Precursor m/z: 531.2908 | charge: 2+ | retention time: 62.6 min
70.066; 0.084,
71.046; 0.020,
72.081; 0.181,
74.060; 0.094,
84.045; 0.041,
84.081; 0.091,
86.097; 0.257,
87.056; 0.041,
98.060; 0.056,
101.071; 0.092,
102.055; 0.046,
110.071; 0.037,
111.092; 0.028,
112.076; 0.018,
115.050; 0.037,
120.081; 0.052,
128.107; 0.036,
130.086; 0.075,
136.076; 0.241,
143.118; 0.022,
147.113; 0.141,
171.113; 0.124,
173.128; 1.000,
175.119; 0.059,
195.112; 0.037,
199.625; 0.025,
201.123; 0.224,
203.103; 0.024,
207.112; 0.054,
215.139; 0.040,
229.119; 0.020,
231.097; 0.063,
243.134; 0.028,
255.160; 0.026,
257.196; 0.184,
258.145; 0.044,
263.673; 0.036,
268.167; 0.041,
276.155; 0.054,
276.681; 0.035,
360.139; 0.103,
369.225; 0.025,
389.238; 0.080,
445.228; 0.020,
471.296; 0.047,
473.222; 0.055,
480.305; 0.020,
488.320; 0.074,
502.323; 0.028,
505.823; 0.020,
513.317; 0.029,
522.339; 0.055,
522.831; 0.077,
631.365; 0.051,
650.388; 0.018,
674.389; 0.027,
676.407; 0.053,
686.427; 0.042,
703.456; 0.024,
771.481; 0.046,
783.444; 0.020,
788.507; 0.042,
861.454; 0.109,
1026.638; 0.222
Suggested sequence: TVTEEILEK
Confidence: 99%
Mods: none
Monoisotopic mass: 1060.5652 Da
Precursor error: +1.7 ppm
Share of listed intensity explained: 56%
Bond coverage: 6 of 8
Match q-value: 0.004
Precursor neutral mass: 1060.567 Da
Specificity: one end was not made by the enzyme
Order not fixed by the main ion series: T1-V2, T3-E4
Interpreted peaks: imm V 72.081 | a1 74.060 | imm E-H2O 84.045 | imm K-NH3 84.081 | imm L/I 86.097 | imm E 102.055 | y1-NH3 130.086 | y1 147.113 | a2 173.128 | b2 201.123 | int. TE-CO 203.103 | int. EI-CO 215.139 | int. TE 231.097 | int. EI 243.134 | y2-H2O 258.145 | y2 276.155 | int. TEE 360.139 | y3 389.238 | int. TEEI 473.222 | y4 502.323 | y5 631.365 | y7 861.454

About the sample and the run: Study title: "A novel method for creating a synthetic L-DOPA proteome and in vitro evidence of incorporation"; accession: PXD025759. Biological source: Homo sapiens. Recorded for this sample: strain: SH-SY5Y; material: cell lysate tryptic digest (pooled, untreated cells); treatment: tyrosinase conversion; dose: tyrosinase:peptide 10:1. Protease for the digest: trypsin. Spectrometer: Q Exactive.